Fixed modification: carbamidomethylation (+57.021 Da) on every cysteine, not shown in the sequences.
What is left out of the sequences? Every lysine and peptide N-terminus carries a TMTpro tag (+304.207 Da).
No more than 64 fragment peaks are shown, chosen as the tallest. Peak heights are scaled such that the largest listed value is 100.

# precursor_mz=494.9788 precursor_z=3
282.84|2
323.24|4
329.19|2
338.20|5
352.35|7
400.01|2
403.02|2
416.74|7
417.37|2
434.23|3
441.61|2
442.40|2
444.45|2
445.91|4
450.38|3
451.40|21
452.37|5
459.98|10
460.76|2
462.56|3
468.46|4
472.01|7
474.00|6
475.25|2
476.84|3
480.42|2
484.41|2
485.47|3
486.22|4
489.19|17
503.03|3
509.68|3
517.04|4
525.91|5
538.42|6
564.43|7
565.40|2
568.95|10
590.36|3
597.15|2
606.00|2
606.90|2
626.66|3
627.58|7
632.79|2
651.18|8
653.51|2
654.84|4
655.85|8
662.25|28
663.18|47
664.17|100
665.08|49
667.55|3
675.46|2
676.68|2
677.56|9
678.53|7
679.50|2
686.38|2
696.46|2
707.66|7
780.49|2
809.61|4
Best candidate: RLEESIK, 80%; else ERIDTLK, 10%
Different peptides fit this precursor.
Measured neutral mass: 1481.915 Da
Peak labels, taking the likeliest candidate: 451.40 [y_1], 452.37 [y_1 iso1], 459.98 [b_5^2+], 489.19 [prec-18^3+], 564.43 [y_2], 565.40 [y_2 iso1], 651.18 [y_3], 780.49 [y_4]

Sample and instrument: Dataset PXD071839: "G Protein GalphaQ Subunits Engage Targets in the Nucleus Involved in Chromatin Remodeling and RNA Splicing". The sample analysed here came from Homo sapiens. The sample: strain: HEK293A; material: cells; extract: streptavidin pulldown of biotinylated proteins; multiplexed conditions: Galphaq(Q209L)-TurboID, Galphaq(wild type)-TurboID, TurboID-CaaX control. Digest: trypsin. These are CID spectra acquired on Orbitrap Fusion. Fragments were measured at unit resolution, so match them within 0.5 m/z.